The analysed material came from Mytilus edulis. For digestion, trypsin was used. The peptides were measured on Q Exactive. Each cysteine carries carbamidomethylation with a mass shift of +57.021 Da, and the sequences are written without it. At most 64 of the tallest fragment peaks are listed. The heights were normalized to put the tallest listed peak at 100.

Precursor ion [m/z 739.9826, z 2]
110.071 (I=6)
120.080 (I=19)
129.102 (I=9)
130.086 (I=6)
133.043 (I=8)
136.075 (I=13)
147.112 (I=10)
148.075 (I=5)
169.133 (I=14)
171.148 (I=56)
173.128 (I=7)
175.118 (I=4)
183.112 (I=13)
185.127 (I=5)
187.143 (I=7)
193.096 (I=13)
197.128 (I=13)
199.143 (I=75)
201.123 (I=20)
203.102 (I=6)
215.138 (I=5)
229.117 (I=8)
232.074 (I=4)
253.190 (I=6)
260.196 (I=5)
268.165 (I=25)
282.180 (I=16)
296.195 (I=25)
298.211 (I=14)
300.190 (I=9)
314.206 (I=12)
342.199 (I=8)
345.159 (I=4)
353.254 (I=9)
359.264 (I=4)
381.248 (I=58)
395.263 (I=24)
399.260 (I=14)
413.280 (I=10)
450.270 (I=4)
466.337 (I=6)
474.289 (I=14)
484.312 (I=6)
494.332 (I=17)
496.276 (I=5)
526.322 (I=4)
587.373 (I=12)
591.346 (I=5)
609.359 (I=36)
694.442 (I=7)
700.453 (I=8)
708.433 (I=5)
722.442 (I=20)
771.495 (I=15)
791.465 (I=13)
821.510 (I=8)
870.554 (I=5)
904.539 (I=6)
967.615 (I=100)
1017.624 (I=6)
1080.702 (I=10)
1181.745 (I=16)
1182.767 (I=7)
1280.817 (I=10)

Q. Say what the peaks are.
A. y1 +K at 147.112; y3 +LV at 359.264; y4 +D at 474.289; y5 +I at 587.373; y6 +L at 700.453; y7 +A at 771.495; y8 +V at 870.554; y9 +P at 967.615; y9^2 at 484.312; y10 +L at 1080.702; y11 +T at 1181.745; y12 +V at 1280.817; b2 +VV at 199.143; b3 +V at 298.211; b4 +T at 399.260; y1-H2O at 129.102; y1-NH3 at 130.086; b4-H2O at 381.248; b5-H2O at 494.332; a2 at 171.148; int(PV-CO) at 169.133; int(VT-CO) at 173.128; int(VT-H2O) at 183.112; int(AL) at 185.127; int(TL-CO) at 187.143; int(PV) at 197.128; int(VT) at 201.123; int(TL) at 215.138; int(ID) at 229.117; int(PVA) at 268.165; int(VVT-H2O) at 282.180; int(VTL-H2O) at 296.195; int(VVT) at 300.190; int(VTL) at 314.206; int(LID) at 342.199; int(PVALID) at 609.359

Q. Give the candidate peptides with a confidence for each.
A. VVVTLPVALIDLVK
Certainty: 0.99

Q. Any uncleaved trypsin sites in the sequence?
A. Count: 0.

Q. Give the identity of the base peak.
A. The annotation at m/z 967.615 is y9, which stands for the last 9 residues (PVALIDLVK), charge 1+.